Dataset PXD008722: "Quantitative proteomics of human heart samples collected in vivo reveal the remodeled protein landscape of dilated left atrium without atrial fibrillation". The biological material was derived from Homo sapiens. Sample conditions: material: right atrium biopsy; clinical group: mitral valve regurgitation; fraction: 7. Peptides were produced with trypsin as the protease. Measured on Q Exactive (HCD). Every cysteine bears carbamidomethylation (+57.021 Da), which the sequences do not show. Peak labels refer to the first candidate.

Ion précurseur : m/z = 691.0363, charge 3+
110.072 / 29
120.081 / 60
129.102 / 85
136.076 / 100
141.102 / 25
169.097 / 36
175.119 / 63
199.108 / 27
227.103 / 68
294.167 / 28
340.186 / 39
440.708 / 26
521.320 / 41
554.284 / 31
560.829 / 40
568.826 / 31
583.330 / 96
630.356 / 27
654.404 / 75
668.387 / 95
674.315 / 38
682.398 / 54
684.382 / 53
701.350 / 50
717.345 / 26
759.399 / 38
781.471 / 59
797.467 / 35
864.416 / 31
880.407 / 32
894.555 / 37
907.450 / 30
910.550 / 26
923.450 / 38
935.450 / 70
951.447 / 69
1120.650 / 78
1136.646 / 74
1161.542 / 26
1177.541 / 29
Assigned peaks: 175.119 = y1; 521.320 = y4; 668.387 = y5; 781.471 = y6; 894.555 = y7; 1136.646 = y9; 568.826 = y9++; 294.167 = b2; 554.284 = b4; 701.350 = b5; 864.416 = b6; 935.450 = b7; 1177.541 = b9; 907.450 = a7; 110.072 = imm(H); 120.081 = imm(F); 136.076 = imm(Y)
Likeliest peptide: RHPYFYAP[+15.9949]ELLFFAKR - 30%; or RHP[+15.9949]YFYAPELLFFAKR - 20%
Observed mass: 2070.087 Da